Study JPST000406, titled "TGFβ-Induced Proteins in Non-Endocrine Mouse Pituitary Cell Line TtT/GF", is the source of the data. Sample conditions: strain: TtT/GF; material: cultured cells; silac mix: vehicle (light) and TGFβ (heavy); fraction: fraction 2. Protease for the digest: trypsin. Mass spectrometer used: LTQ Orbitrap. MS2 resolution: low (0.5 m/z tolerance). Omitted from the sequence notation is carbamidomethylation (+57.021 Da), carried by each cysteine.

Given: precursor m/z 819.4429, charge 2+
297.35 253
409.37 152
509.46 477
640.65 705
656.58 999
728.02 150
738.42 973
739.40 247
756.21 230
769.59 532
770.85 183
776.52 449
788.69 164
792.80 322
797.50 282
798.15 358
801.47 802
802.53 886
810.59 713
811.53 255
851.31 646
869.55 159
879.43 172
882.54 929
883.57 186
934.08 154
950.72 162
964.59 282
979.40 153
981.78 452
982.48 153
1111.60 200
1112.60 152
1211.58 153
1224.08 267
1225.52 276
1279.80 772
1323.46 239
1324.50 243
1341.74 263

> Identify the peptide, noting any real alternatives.
ENDPSNVLLFLVGSK(+6.02), probability 99%

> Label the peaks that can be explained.
297.35	y3+
509.46	y5+
640.65	y12++
656.58	y6+
738.42	b7-H2O+
756.21	b7+
769.59	y7+
810.59	prec-H2O++
869.55	b8+
882.54	y8+
883.57	y8+ isotope
964.59	b9-H2O+
981.78	y9+
982.48	b9+
1111.60	b10-H2O+
1279.80	y12+
1341.74	b12+